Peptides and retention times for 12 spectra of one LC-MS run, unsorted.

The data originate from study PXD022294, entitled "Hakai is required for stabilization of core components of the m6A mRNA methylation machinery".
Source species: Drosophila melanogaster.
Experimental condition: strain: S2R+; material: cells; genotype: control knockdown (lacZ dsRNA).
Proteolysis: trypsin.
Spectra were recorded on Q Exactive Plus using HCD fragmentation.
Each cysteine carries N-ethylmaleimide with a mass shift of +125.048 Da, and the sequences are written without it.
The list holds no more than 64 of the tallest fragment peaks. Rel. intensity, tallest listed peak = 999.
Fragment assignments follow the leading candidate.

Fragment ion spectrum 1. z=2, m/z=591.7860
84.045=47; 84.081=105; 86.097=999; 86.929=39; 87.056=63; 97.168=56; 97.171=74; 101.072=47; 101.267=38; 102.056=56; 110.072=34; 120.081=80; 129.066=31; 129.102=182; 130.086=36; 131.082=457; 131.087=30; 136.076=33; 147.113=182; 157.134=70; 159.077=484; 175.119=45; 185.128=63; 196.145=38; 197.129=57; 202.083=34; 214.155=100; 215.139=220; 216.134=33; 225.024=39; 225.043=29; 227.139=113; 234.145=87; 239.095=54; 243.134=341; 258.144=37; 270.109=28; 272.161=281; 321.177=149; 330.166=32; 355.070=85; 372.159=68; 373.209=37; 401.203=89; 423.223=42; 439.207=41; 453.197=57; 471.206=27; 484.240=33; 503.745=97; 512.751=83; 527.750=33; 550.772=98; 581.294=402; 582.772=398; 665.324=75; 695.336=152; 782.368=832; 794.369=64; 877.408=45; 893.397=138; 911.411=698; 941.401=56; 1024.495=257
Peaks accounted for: y(1) +K at 147.113; y(2) +S at 234.145; y(3) +S at 321.177; y(4) +Y at 484.240; y(5) +P at 581.294; y(6) +N at 695.336; y(7) +S at 782.368; y(8) +E at 911.411; y(9) +L at 1024.495; y(9)^2+ at 512.751; b(2) +SA at 159.077; b(3) +L at 272.161; b(4) +E at 401.203; y(1)-H2O at 129.102; y(1)-NH3 at 130.086; y(2)-H2O at 216.134; y(8)-H2O at 893.397; y(9)-H2O^2+ at 503.745; a(2) at 131.082; a(4) at 373.209; internal AL-CO at 157.134; internal AL at 185.128; internal SN at 202.083; internal LE-CO at 215.139; internal LE at 243.134; internal LES at 330.166; imm. E-H2O at 84.045; imm. K-NH3 at 84.081; imm. L/I at 86.097; imm. N at 87.056; imm. E at 102.056; imm. Y at 136.076
Assignment: SALESNPYSSK
Posterior probability: 0.99
Alternative assignments: none
Recorded at 56.4 min

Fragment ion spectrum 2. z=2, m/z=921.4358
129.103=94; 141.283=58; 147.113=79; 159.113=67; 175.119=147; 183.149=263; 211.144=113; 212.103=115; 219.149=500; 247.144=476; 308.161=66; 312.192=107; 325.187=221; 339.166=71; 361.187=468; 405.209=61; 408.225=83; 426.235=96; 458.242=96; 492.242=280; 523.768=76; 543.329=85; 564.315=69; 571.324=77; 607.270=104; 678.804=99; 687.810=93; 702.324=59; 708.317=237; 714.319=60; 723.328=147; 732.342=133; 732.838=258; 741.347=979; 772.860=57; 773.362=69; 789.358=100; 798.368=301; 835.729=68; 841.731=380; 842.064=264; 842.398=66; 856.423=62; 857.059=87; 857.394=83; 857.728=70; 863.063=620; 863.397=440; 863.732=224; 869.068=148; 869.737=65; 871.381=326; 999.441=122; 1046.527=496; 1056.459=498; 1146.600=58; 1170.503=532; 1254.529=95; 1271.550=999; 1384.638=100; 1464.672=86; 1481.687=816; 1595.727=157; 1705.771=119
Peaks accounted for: y(1) +R at 175.119; y(3) +TE at 405.209; y(4) +S at 492.242; y(5) +D at 607.270; y(6) +T at 708.317; y(7) +Y at 871.381; y(8) +Q at 999.441; y(9) +G at 1056.459; y(10) +N at 1170.503; y(11) +T at 1271.550; y(12) +I at 1384.638; y(13) +P at 1481.687; y(13)^2+ at 741.347; y(14) +N at 1595.727; y(14)^2+ at 798.368; b(2) +FV at 247.144; b(3) +N at 361.187; b(4) +P at 458.242; b(5) +I at 571.324; y(11)-NH3 at 1254.529; y(13)-NH3 at 1464.672; y(13)-H2O^2+ at 732.342; y(13)-NH3^2+ at 732.838; y(14)-H2O^2+ at 789.358; a(2) at 219.149; a(5) at 543.329; internal PI-CO at 183.149; internal PI at 211.144; internal NP at 212.103; internal PIT at 312.192; internal NPI at 325.187; internal NPIT at 426.235
Assignment: FVNPITNGQYTDSTER
Posterior probability: 0.99
Alternative assignments: none
Recorded at 118.3 min

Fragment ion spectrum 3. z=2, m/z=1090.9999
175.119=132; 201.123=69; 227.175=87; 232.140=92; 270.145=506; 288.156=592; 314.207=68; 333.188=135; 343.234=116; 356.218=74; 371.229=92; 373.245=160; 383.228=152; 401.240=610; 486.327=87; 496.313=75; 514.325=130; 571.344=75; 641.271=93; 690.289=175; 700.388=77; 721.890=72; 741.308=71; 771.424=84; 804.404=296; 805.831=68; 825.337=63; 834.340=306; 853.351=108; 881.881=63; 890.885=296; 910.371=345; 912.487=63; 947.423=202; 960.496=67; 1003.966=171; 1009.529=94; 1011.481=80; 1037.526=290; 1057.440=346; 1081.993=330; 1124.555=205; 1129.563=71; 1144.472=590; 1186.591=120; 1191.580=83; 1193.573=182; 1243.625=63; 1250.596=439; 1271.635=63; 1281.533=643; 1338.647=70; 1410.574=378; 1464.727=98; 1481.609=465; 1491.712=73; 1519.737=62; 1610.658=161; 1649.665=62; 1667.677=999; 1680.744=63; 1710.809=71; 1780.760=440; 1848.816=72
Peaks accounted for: y(1) +R at 175.119; y(2) +G at 232.140; y(3) +T at 333.188; y(5) +CE at 690.289; y(6) +Y at 853.351; y(7) +G at 910.371; y(8) +F at 1057.440; y(9) +S at 1144.472; y(10) +H at 1281.533; y(10)^2+ at 641.271; y(11) +E at 1410.574; y(12) +A at 1481.609; y(12)^2+ at 741.308; y(13) +E at 1610.658; y(13)^2+ at 805.831; y(14) +G at 1667.677; y(14)^2+ at 834.340; y(15) +L at 1780.760; y(15)^2+ at 890.885; y(16)^2+ +L at 947.423; y(17)^2+ +L at 1003.966; b(3) +SSL at 288.156; b(4) +L at 401.240; b(5) +L at 514.325; b(6) +G at 571.344; b(7) +E at 700.388; b(8) +A at 771.424; b(10) +EH at 1037.526; b(11) +S at 1124.555; b(12) +F at 1271.635; b(14) +GY at 1491.712; b(16) +CE at 1848.816; y(14)-H2O at 1649.665; y(14)-H2O^2+ at 825.337; y(15)-H2O^2+ at 881.881; b(3)-H2O at 270.145; b(4)-H2O at 383.228; b(5)-H2O at 496.313; a(4) at 373.245; a(5) at 486.327; a(10) at 1009.529; a(12) at 1243.625; p-H2O^2+ at 1081.993; internal SL at 201.123; internal LL at 227.175; internal SLL at 314.207
Assignment: SSLLLGEAEHSFGYCETGR
Posterior probability: 0.99
Alternative assignments: none
Recorded at 173.2 min

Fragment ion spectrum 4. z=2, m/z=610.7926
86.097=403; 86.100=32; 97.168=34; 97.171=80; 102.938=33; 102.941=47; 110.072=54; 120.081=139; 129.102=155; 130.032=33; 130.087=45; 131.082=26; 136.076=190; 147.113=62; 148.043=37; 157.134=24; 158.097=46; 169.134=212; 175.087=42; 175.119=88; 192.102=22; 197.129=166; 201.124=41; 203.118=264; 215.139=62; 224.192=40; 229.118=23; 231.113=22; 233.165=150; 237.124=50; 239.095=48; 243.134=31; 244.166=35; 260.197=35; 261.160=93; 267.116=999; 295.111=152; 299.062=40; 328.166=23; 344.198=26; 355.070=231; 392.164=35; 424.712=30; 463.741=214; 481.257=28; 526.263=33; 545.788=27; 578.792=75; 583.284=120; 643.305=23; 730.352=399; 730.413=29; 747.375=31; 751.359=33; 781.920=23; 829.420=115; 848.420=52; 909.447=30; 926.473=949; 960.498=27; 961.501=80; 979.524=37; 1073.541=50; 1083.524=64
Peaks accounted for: y(1) +R at 175.119; y(4) +STY at 526.263; y(5) +G at 583.284; y(6) +F at 730.352; y(7) +V at 829.420; y(8) +P at 926.473; y(8)^2+ at 463.741; y(9) +F at 1073.541; b(2) +M[+15.9949]F at 295.111; b(3) +P at 392.164; y(8)-NH3 at 909.447; b(2)-CH4SO at 231.113; b(3)-CH4SO at 328.166; a(2) at 267.116; p-CH4SO^2+ at 578.792; internal PV-CO at 169.134; internal PV at 197.129; internal FPV at 344.198; imm. F at 120.081; imm. Y at 136.076
Assignment: M[+15.9949]FPVFGSTYR
Posterior probability: 0.99
Alternative assignments: none
Recorded at 131.7 min

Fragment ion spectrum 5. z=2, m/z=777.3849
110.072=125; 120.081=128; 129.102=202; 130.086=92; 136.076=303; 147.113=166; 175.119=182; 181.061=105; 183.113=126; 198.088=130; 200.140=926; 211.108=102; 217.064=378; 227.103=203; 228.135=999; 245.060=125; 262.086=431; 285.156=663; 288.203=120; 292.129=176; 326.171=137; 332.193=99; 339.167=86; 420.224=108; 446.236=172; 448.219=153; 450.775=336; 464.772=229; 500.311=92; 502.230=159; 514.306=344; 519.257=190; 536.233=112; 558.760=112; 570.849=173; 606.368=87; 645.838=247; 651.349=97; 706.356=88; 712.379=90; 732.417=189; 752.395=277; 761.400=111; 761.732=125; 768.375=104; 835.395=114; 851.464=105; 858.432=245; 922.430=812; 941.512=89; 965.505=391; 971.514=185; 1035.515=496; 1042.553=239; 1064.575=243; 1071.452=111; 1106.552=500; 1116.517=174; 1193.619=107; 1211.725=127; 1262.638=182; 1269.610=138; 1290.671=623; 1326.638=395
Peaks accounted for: y(1) +K at 147.113; y(3) +NA at 332.193; y(4) +N at 446.236; y(6) +M[+15.9949]I at 706.356; y(7) +E at 835.395; y(8) +S at 922.430; y(9) +I at 1035.515; y(10) +A at 1106.552; y(11) +Y at 1269.610; y(12) +G at 1326.638; b(2) +NL at 228.135; b(3) +G at 285.156; b(4) +Y at 448.219; b(5) +A at 519.257; y(1)-H2O at 129.102; y(1)-NH3 at 130.086; y(8)-CH4SO at 858.432; y(9)-CH4SO at 971.514; y(10)-CH4SO at 1042.553; y(12)-CH4SO at 1262.638; b(2)-NH3 at 211.108; b(5)-NH3 at 502.230; a(2) at 200.140; a(4) at 420.224; p-H2O^2+ at 768.375; internal GYA at 292.129; imm. Y at 136.076
Assignment: NLGYAISEM[+15.9949]INNAK
Posterior probability: 0.99
Alternative assignments: none
Recorded at 125.5 min

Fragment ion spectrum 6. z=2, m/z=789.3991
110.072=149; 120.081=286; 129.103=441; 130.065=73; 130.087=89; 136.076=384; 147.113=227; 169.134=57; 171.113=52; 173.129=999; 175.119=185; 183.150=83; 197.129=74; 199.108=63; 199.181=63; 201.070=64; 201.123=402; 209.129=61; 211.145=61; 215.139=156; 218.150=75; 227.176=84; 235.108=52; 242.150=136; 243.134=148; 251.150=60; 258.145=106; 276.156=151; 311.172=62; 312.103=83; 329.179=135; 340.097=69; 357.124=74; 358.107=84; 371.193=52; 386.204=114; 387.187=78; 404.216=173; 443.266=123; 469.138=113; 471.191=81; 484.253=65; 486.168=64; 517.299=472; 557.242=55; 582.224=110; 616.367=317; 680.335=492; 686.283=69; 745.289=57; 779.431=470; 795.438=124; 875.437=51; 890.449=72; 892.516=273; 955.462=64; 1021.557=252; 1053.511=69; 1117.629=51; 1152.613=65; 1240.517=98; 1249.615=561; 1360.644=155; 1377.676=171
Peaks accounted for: y(1) +K at 147.113; y(2) +E at 276.156; y(3) +Q at 404.216; y(4) +L at 517.299; y(5) +V at 616.367; y(6) +Y at 779.431; y(7) +L at 892.516; y(8) +E at 1021.557; y(9) +C at 1249.615; y(10) +Q at 1377.676; b(2) +SL at 201.123; b(3) +Q at 329.179; b(4) +C at 557.242; b(5) +E at 686.283; y(1)-H2O at 129.103; y(1)-NH3 at 130.087; y(2)-H2O at 258.145; y(3)-H2O at 386.204; y(3)-NH3 at 387.187; y(10)-NH3 at 1360.644; y(10)-H2O^2+ at 680.335; b(3)-H2O at 311.172; a(2) at 173.129; internal EL-CO at 215.139; internal LQ at 242.150; internal EL at 243.134; internal CE-H2O at 340.097; internal QC at 357.124; internal CE at 358.107; internal LQE at 371.193; internal CEL at 471.191; internal QCE at 486.168; imm. Y at 136.076
Assignment: SLQCELYVLQEK
Posterior probability: 0.99
Alternative assignments: none
Recorded at 175.0 min

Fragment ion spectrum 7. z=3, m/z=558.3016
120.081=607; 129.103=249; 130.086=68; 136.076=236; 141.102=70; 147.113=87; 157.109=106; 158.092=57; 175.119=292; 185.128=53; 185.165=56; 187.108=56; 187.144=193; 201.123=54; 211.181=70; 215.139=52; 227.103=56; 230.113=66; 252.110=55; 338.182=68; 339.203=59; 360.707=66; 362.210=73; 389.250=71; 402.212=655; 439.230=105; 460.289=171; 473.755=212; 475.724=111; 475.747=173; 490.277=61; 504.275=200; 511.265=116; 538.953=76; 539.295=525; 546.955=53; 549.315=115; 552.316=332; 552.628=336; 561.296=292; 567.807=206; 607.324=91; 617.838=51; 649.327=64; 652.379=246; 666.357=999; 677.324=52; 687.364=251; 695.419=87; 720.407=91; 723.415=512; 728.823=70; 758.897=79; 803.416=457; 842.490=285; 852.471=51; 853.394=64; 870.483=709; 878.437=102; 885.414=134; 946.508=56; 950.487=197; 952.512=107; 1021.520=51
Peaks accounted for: y(1) +R at 175.119; y(2) +Y at 338.182; y(3) +T at 439.230; y(4) +L at 552.316; y(5) +N at 666.357; y(6) +H at 803.416; y(6)^2+ at 402.212; y(7) +F at 950.487; y(7)^2+ at 475.747; y(8) +A at 1021.520; y(8)^2+ at 511.265; y(9)^2+ +L at 567.807; y(13)^2+ at 758.897; b(5) at 539.295; b(6) +L at 652.379; b(7) +A at 723.415; b(7)^2+ at 362.210; b(8) +F at 870.483; b(9)^2+ +H at 504.275; b(10)^2+ +N at 561.296; b(11)^2+ +L at 617.838; y(1)-H2O at 157.109; y(1)-NH3 at 158.092; y(5)-NH3 at 649.327; b(8)-H2O at 852.471; a(7) at 695.419; a(8) at 842.490; p-NH3^3+ at 552.628; internal LA at 185.128; internal LT-CO at 187.144; internal LT at 215.139; internal HN at 252.110; imm. F at 120.081; imm. Y at 136.076
Assignment: RPAVDLAFHNLTYR
Posterior probability: 0.99
Alternative assignments: none
Recorded at 121.4 min

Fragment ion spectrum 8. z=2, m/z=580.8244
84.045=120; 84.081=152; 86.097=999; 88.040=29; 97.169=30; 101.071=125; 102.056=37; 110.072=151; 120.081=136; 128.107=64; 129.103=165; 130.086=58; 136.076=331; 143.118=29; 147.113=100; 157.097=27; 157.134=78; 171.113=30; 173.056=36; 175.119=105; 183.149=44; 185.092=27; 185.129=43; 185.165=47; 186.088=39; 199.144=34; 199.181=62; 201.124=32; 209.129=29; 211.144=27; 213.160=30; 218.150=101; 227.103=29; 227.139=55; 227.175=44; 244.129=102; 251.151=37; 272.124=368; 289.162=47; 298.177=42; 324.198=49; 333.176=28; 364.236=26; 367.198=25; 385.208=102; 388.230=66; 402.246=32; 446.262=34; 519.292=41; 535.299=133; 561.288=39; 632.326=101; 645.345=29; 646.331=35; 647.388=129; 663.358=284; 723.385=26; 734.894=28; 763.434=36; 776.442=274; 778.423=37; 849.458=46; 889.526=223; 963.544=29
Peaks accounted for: y(1) +R at 175.119; y(2) +N at 289.162; y(3) +V at 388.230; y(4) +F at 535.299; y(5) +Q at 663.358; y(6) +L at 776.442; y(7) +L at 889.526; b(2) +DG at 173.056; b(3) +V at 272.124; b(4) +L at 385.208; y(5)-NH3 at 646.331; b(4)-H2O at 367.198; a(1) at 88.040; a(3) at 244.129; internal GV-CO at 129.103; internal GV at 157.097; internal VL-CO at 185.165; internal LL-CO at 199.181; internal VL at 213.160; internal LL at 227.175; imm. Q-NH3 at 84.045; imm. L/I at 86.097; imm. Q at 101.071; imm. F at 120.081
Assignment: DGVLLQFVNR
Posterior probability: 0.99
Alternative assignments: none
Recorded at 161.8 min

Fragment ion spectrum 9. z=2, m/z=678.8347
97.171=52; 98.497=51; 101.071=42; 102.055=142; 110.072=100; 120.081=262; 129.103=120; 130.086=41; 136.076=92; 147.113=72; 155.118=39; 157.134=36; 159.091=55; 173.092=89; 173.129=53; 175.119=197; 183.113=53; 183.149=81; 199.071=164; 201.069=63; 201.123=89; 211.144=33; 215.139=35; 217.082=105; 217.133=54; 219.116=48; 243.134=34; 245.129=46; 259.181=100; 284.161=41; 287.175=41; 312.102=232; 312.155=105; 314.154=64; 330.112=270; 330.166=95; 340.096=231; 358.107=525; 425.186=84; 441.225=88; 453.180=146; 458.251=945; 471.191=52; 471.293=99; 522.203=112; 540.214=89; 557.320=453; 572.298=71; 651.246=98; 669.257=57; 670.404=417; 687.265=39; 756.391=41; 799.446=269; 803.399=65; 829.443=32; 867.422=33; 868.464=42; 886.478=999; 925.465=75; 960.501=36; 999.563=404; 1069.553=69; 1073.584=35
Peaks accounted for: y(1) +R at 175.119; y(3) +PW at 458.251; y(4) +V at 557.320; y(5) +I at 670.404; y(6) +E at 799.446; y(7) +S at 886.478; y(8) +I at 999.563; b(2) +EC at 358.107; b(3) +I at 471.191; b(5) +SE at 687.265; y(3)-NH3 at 441.225; y(7)-H2O at 868.464; b(2)-H2O at 340.096; b(3)-H2O at 453.180; b(4)-H2O at 540.214; b(5)-H2O at 669.257; a(1) at 102.055; a(2) at 330.112; internal IS-CO at 173.129; internal IS-H2O at 183.113; internal SE-H2O at 199.071; internal IS at 201.123; internal EI-CO at 215.139; internal SE at 217.082; internal EI at 243.134; internal ISE-H2O at 312.155; internal ISE at 330.166; imm. W at 159.091
Assignment: ECISEIVPWR
Posterior probability: 0.99
Alternative assignments: none
Recorded at 190.8 min

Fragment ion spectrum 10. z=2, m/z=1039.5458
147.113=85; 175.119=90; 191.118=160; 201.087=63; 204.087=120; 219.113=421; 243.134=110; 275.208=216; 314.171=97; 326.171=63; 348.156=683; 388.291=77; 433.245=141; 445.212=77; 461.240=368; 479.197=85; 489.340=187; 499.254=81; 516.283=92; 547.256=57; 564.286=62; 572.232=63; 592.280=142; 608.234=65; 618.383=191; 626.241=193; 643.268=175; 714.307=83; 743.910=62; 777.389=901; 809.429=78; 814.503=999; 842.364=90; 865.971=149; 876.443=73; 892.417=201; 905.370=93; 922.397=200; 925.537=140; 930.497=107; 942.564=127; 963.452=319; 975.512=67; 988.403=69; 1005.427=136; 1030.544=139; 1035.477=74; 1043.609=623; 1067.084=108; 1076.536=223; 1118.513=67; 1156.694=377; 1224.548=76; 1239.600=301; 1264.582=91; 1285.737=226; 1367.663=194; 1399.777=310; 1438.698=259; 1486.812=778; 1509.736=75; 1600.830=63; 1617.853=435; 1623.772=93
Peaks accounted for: y(1) +K at 147.113; y(2) +K at 275.208; y(3) +I at 388.291; y(4) +T at 489.340; y(5) +E at 618.383; y(7) +PV at 814.503; y(8) +Q at 942.564; y(9) +T at 1043.609; y(10) +I at 1156.694; y(11) +E at 1285.737; y(12) +N at 1399.777; y(13) +S at 1486.812; y(13)^2+ at 743.910; y(14) +M at 1617.853; y(14)^2+ at 809.429; y(15)^2+ +L at 865.971; y(16)^2+ +E at 930.497; b(2) +FA at 219.113; b(3) +E at 348.156; b(4) +L at 461.240; b(5) +M at 592.280; b(8) +SNE at 922.397; b(9) +I at 1035.477; b(11) +TQ at 1264.582; y(8)-NH3 at 925.537; y(14)-NH3 at 1600.830; b(8)-NH3 at 905.370; b(10)-H2O at 1118.513; a(2) at 191.118; a(4) at 433.245; a(5) at 564.286; p-H2O^2+ at 1030.544; internal AE at 201.087; internal EL at 243.134; internal AEL at 314.171; internal PVE at 326.171; internal AELM at 445.212
Assignment: FAELMSNEITQPVETIKK
Posterior probability: 0.99
Alternative assignments: none
Recorded at 145.4 min

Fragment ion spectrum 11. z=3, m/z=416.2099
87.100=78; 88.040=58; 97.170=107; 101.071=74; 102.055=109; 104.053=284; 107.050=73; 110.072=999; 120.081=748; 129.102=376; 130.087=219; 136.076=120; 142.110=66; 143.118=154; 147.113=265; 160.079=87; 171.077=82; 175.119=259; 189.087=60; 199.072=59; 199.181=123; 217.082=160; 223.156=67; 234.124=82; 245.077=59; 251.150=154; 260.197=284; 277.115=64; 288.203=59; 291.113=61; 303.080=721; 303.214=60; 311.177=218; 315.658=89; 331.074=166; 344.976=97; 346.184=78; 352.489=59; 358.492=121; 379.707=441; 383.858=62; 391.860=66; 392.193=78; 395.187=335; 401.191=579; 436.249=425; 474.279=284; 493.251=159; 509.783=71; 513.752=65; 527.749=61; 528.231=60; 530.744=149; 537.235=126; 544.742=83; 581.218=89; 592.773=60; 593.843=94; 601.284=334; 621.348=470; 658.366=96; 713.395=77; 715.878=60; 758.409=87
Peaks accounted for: y(1) +K at 147.113; y(2) +R at 303.214; y(4) +GN at 474.279; y(5) +F at 621.348; y(5)^2+ at 311.177; y(6) +H at 758.409; y(6)^2+ at 379.707; y(7)^2+ +L at 436.249; y(8)^2+ +F at 509.783; y(1)-H2O at 129.102; y(1)-NH3 at 130.087; imm. H at 110.072; imm. F at 120.081
Assignment: CFLHFGNRK
Posterior probability: 0.99
Alternative assignments: none
Recorded at 125.8 min

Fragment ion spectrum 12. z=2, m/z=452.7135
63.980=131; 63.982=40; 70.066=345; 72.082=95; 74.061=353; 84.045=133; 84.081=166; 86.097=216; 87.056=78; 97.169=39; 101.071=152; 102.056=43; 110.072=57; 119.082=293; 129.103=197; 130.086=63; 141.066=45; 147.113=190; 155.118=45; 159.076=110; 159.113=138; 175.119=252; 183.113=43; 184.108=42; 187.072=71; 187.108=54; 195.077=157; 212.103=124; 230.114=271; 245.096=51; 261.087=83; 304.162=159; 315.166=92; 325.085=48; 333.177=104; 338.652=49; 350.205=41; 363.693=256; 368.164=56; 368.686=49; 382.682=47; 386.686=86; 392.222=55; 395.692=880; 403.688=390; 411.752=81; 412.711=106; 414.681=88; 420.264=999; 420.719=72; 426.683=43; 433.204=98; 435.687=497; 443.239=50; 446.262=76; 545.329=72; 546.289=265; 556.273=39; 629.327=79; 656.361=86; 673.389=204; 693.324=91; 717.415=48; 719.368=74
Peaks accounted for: y(1) +R at 175.119; y(2) +E at 304.162; y(3) +E at 433.204; y(4) +L at 546.289; y(5) +M[+15.9949] at 693.324; y(6)^2+ +P at 395.692; b(2) +NP at 212.103; y(5)-CH4SO at 629.327; y(5)-NH3^2+ at 338.652; y(6)-CH4SO^2+ at 363.693; y(6)-H2O^2+ at 386.686; b(2)-NH3 at 195.077; a(1) at 87.056; a(2) at 184.108; imm. P at 70.066; imm. E-H2O at 84.045; imm. L/I at 86.097; imm. E at 102.056
Assignment: NPM[+15.9949]LEER
Posterior probability: 0.99
Alternative assignments: none
Probably mixed in: TQQVLGEK (2+), giving y(1) at 147.113; b(2) at 230.114; y(3) at 333.177; y(4) at 446.262; y(5) at 545.329; y(6) at 673.389
Recorded at 31.8 min